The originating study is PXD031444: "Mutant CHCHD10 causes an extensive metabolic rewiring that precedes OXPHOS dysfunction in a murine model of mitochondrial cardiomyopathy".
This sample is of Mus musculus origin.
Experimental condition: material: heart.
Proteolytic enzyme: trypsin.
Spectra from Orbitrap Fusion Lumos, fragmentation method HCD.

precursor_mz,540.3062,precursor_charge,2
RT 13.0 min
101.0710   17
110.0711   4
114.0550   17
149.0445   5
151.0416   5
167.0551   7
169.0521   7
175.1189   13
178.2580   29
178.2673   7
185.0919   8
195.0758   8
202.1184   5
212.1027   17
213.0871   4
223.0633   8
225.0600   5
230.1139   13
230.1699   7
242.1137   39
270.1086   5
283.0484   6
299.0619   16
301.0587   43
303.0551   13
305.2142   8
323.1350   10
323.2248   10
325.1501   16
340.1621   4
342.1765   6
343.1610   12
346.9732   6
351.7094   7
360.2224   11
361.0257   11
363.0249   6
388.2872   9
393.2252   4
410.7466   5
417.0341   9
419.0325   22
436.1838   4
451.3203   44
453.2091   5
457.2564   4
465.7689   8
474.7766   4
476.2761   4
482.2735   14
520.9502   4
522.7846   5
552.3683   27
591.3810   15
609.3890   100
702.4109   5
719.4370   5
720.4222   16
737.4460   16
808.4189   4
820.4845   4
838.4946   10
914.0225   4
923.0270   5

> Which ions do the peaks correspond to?
451.3203 [y1], 552.3683 [y2], 609.3890 [y3], 737.4460 [y4], 838.4946 [y5], 114.0550 [b1], 242.1137 [b2], 343.1610 [b3], 591.3810 [y3-H2O], 719.4370 [y4-H2O], 720.4222 [y4-NH3], 360.2224 [y4-H2O²⁺], 820.4845 [y5-H2O], 410.7466 [y5-H2O²⁺], 474.7766 [y6-H2O²⁺], 325.1501 [b3-H2O], 453.2091 [b4-H2O], 202.1184 [int. QT-CO], 212.1027 [int. QT-H2O], 230.1139 [int. QT], 101.0710 [immonium Q], 305.2142 [whole tag]

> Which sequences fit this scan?
(+42.01)-AQTQGTK(+304.21)
P(correct): 0.99

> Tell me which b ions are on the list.
b1, b2 and b3.